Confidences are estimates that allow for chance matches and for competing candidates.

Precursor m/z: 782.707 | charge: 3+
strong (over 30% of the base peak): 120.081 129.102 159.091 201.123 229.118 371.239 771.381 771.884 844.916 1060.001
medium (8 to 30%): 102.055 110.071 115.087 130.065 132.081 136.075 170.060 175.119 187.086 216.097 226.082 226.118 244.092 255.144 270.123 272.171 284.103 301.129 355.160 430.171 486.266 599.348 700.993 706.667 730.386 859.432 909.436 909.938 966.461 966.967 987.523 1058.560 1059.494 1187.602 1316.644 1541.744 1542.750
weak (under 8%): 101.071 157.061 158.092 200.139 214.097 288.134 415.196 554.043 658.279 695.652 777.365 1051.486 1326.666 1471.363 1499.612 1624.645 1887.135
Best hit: VEWNEFPQEEAKEMIDVPR (0.99)
Mods: none
Intensity explained: 78%
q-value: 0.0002
Residues whose order the peaks leave open: V1-E2, P7-Q8
Ion assignments: immonium Q at 101.07 | immonium E at 102.06 | immonium F at 120.08 | y1-NH3 at 158.09 | immonium W at 159.09 | y1 at 175.12 | AK internal at 200.14 | a2 at 201.12 | NE-CO internal at 216.10 | NE-H2O internal at 226.08 | PQ internal at 226.12 | b2 at 229.12 | NE internal at 244.09 | y2-NH3 at 255.14 | y2 at 272.17 | WN internal at 301.13 | PQE internal at 355.16 | y3 at 371.24 | b3 at 415.20 | EWN internal at 430.17 | y4 at 486.27 | y5 at 599.35 | b5 at 658.28 | y17(3+) at 706.67 | y6 at 730.39 | y13(2+) at 771.38 | y13(2+)+i at 771.88 | y14(2+) at 844.92 | y7 at 859.43 | y15(2+) at 909.44 | y15(2+)+i at 909.94 | y16(2+) at 966.46 | y16(2+)+i at 966.97 | y8 at 987.52 | y9 at 1058.56 | y17(2+) at 1059.49 | y17(2+)+i at 1060.00 | y10 at 1187.60 | y11 at 1316.64 | y13 at 1541.74 | y13+i at 1542.75

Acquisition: The sample was prepared from Brugia malayi. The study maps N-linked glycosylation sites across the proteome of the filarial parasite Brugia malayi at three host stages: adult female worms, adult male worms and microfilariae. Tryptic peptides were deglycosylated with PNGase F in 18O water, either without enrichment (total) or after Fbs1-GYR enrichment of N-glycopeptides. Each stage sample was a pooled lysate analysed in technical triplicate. Conditions of this sample: material: whole worms; time: adult male; treatment: PNGase F deglycosylation in 18O water; extract: total tryptic peptides (no enrichment). Protein digestion was performed with trypsin. Measured on Q Exactive.